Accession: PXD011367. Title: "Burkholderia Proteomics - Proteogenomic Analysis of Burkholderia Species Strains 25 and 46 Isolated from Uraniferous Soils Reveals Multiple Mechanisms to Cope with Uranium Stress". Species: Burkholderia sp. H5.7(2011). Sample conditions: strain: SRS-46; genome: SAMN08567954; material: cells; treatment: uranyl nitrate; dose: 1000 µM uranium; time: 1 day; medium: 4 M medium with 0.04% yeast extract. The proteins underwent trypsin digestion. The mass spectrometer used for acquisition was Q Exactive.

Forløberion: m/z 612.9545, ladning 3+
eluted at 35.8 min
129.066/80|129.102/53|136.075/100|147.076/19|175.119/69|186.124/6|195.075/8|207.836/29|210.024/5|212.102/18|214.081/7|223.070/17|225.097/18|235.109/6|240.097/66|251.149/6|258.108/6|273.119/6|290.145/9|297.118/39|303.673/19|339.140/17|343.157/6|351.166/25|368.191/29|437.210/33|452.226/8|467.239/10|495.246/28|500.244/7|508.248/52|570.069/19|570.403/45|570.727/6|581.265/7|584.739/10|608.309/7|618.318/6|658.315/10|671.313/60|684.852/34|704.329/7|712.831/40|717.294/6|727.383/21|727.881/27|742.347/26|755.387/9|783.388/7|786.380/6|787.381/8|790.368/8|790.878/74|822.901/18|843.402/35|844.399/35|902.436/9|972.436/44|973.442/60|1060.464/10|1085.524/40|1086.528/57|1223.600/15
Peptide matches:
1. EQGVNSHLETAYAFDR (0.99)
Chemical formula: C79H117N23O28
Theoretical neutral mass: 1835.8438 Da
Bonds covered: 10 of 15
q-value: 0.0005
Precursor neutral mass: 1835.842 Da
Order not shown by the fragments: E1-Q2, G3-H7
Fragment matches:
m/z 136.075: Imm-Y
m/z 175.119: y1
m/z 240.097: b2-18
m/z 258.108: b2
m/z 273.119: y2-17
m/z 290.145: y2
m/z 297.118: b3-18
m/z 339.140: internal-NSH
m/z 437.210: y3
m/z 452.226: internal-NSHL
m/z 508.248: y4
m/z 671.313: y5
m/z 742.347: y6
m/z 790.368: y14^2
m/z 843.402: y7
m/z 844.399: y7 iso1
m/z 972.436: y8
m/z 1085.524: y9